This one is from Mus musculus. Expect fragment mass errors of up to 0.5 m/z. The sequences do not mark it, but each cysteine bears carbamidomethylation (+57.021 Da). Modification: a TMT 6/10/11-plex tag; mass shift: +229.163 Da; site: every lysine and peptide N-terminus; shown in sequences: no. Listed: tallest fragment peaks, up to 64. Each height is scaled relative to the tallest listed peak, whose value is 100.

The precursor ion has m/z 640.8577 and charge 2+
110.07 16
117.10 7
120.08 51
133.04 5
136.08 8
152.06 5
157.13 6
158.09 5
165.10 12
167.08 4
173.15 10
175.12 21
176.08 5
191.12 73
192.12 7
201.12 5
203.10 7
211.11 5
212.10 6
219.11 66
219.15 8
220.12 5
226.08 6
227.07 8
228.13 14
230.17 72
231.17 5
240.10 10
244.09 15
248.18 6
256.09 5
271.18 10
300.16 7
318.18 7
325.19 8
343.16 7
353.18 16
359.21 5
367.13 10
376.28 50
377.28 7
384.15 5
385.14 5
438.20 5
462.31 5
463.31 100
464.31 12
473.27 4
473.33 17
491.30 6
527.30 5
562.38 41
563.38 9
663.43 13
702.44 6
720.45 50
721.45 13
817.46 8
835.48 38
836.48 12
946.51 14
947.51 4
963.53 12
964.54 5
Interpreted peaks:
175.12 → y1
463.31 → y3
817.46 → y6
946.51 → b6
157.13 → y1-H2O
318.18 → y2-NH3
120.08 → F immonium
947.51 → b6 13C
Rank 1: FSVVRQCR, probability 0.95
Formula: C52[13C]4H94N17[15N]O14S
Share of listed intensity explained: 21%
Protein: Obscurin (Obscn, A2AAJ9)
Position in protein: 8601-8608
Neutral mass: 1279.701 Da
Residues whose order the peaks leave open: F1-S2, V3-R5